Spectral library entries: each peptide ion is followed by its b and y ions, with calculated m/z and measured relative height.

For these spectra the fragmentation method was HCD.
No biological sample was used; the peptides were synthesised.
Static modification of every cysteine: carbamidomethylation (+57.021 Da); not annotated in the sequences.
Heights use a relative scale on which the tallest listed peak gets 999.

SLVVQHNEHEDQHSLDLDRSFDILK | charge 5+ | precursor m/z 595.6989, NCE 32
147.113: 582 (y1)
201.123: 999 (b2)
260.197: 226 (y2)
300.192: 189 (b3)
373.281: 244 (y3)
399.260: 29 (b4)
439.758: 102 (y7^2)
488.308: 12 (y4)
497.272: 24 (y8^2)
520.279: 77 (y13^3)
547.585: 11 (b14^3)
553.814: 249 (y9^2)
562.965: 39 (y14^3)
611.327: 75 (y10^2)
644.322: 37 (y16^3)
644.799: 129 (b11^2)
661.317: 65 (b17^3)
667.869: 95 (y11^2)
690.008: 40 (y17^3)
708.829: 24 (b12^2)
711.385: 254 (y12^2)
722.408: 17 (y6)
733.022: 25 (y18^3)
771.036: 152 (y19^3)
777.358: 16 (b13^2)
779.915: 132 (y13^2)
816.723: 322 (y20^3)
829.726: 17 (b21^3)
859.409: 65 (y21^3)
868.069: 40 (b22^3)
877.416: 31 (b15^2)
878.509: 11 (y7)
892.432: 45 (y22^3)
901.458: 48 (y15^2)
907.463: 15 (b8)
965.979: 36 (y16^2)
1034.508: 22 (y17^2)
1099.030: 24 (y18^2)
1106.620: 17 (y9)
1156.051: 22 (y19^2)
1221.647: 13 (y10)
1421.763: 10 (y12)

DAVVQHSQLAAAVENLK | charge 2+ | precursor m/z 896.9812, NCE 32
147.113: 178 (y1)
187.071: 304 (b2)
260.197: 189 (y2)
286.140: 999 (b3)
374.240: 297 (y3)
385.208: 268 (b4)
433.212: 14 (b8^2)
489.754: 65 (b9^2)
503.282: 343 (y4)
513.267: 82 (b5)
525.272: 186 (b10^2)
560.791: 296 (b11^2)
596.309: 200 (b12^2)
602.351: 191 (y5)
640.852: 382 (y12^2)
645.844: 39 (b13^2)
650.326: 249 (b6)
673.388: 209 (y6)
704.881: 79 (y13^2)
710.365: 25 (b14^2)
737.358: 150 (b7)
744.425: 227 (y7)
754.415: 209 (y14^2)
803.949: 72 (y15^2)
815.462: 283 (y8)
823.928: 47 (b16^2)
839.468: 75 (y16^2)
865.416: 149 (b8)
928.546: 186 (y9)
978.500: 195 (b9)
1049.537: 218 (b10)
1056.605: 139 (y10)
1120.575: 220 (b11)
1143.637: 469 (y11)
1191.612: 261 (b12)
1280.696: 396 (y12)
1290.680: 111 (b13)
1408.754: 105 (y13)
1419.723: 79 (b14)
1507.823: 58 (y14)
1533.766: 50 (b15)
1646.850: 20 (b16)

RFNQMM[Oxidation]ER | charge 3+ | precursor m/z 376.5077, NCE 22
175.119: 276 (y1)
273.643: 83 (b4^2)
291.622: 94 (y4^2)
304.162: 522 (y2)
418.220: 582 (b3)
451.197: 999 (y3)
546.278: 979 (b4)
582.237: 503 (y4)

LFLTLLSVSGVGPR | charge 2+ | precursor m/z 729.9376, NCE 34
175.119: 547 (y1)
261.160: 621 (b2)
329.193: 117 (y3)
475.292: 172 (b4)
572.315: 290 (y6)
671.383: 310 (y7)
758.416: 999 (y8)
871.500: 915 (y9)
984.584: 441 (y10)
1085.631: 517 (y11)
1198.715: 220 (y12)

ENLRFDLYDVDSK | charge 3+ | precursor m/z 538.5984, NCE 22
147.113: 7 (y1)
224.624: 10 (y4^2)
234.145: 183 (y2)
244.093: 28 (b2)
282.137: 42 (y5^2)
349.172: 104 (y3)
363.669: 394 (y6^2)
388.190: 11 (b6^2)
420.211: 99 (y7^2)
444.732: 49 (b7^2)
448.240: 195 (y4)
526.264: 16 (b8^2)
551.259: 14 (y9^2)
563.267: 999 (y5)
583.777: 46 (b9^2)
629.309: 144 (y10^2)
660.346: 10 (b5)
685.851: 206 (y11^2)
690.825: 35 (b11^2)
726.330: 869 (y6)
742.873: 64 (y12^2)
775.373: 107 (b6)
839.415: 129 (y7)
888.457: 191 (b7)
954.441: 44 (y8)
1051.521: 10 (b8)

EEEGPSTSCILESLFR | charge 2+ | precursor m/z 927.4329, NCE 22
175.119: 242 (y1)
259.092: 146 (b2)
322.187: 342 (y2)
388.135: 135 (b3)
435.271: 153 (y3)
445.157: 87 (b4)
522.303: 676 (y4)
629.241: 78 (b6)
651.346: 485 (y5)
705.358: 759 (y12^2)
730.289: 147 (b7)
733.869: 999 (y13^2)
764.430: 521 (y6)
798.390: 969 (y14^2)
817.321: 84 (b8)
862.912: 72 (y15^2)
877.514: 230 (y7)
1037.545: 439 (y8)
1090.436: 124 (b10)
1124.577: 799 (y9)
1203.520: 76 (b11)
1225.625: 341 (y10)
1312.657: 96 (y11)
1332.562: 129 (b12)
1409.709: 304 (y12)
1466.731: 281 (y13)

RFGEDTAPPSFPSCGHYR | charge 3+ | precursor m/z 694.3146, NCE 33
175.119: 148 (y1)
338.182: 50 (y2)
390.166: 87 (y6^2)
438.693: 291 (y7^2)
475.241: 33 (y3)
490.241: 58 (b4)
512.227: 75 (y8^2)
532.263: 89 (y4)
604.269: 154 (y10^2)
605.268: 296 (b5)
652.796: 387 (y11^2)
688.314: 98 (y12^2)
692.293: 121 (y5)
706.315: 288 (b6)
777.353: 999 (b7)
779.325: 228 (y6)
876.378: 945 (y7)
1023.447: 94 (y8)
1058.490: 182 (b10)
1110.479: 252 (y9)
1205.559: 102 (b11)
1207.531: 447 (y10)
1304.584: 84 (y11)

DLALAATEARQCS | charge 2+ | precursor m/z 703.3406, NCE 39
106.050: 12 (y1)
229.118: 999 (b2)
266.081: 44 (y2)
300.155: 825 (b3)
394.139: 32 (y3)
413.239: 78 (b4)
484.277: 32 (b5)
550.240: 77 (y4)
621.277: 319 (y5)
750.320: 147 (y6)
851.368: 291 (y7)
922.405: 427 (y8)
993.442: 458 (y9)
1012.542: 12 (b10)
1106.526: 110 (y10)
1177.563: 55 (y11)

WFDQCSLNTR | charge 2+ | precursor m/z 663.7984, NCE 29
175.119: 50 (y1)
276.167: 55 (y2)
334.155: 133 (b2)
390.210: 144 (y3)
439.711: 15 (y7^2)
449.182: 74 (b3)
503.294: 85 (y4)
570.759: 14 (y9^2)
577.241: 37 (b4)
590.326: 222 (y5)
750.356: 348 (y6)
878.415: 326 (y7)
993.442: 999 (y8)
1140.510: 368 (y9)

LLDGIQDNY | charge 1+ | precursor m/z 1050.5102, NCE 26
182.081: 10 (y1)
227.175: 68 (b2)
296.124: 110 (y2)
342.202: 109 (b3)
399.224: 780 (b4)
411.151: 54 (y3)
512.308: 482 (b5)
539.210: 999 (y4)
640.366: 371 (b6)
652.294: 68 (y5)
755.393: 349 (b7)
824.342: 122 (y7)
869.436: 196 (b8)
937.426: 37 (y8)

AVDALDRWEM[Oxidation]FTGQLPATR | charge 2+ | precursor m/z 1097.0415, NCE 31
175.119: 302 (y1)
276.167: 61 (y2)
286.140: 99 (b3)
357.177: 123 (b4)
444.257: 373 (y4)
557.341: 80 (y5)
741.389: 177 (b7)
742.421: 238 (y7)
804.901: 676 (y13^2)
843.468: 97 (y8)
954.475: 999 (y16^2)
990.537: 157 (y9)
1056.511: 596 (b9)
1636.742: 84 (b14)
1749.827: 118 (b15)

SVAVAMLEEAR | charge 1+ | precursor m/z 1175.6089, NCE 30
175.119: 763 (y1)
246.156: 999 (y2)
258.145: 160 (b3)
357.213: 189 (b4)
375.199: 516 (y3)
428.250: 395 (b5)
559.291: 199 (b6)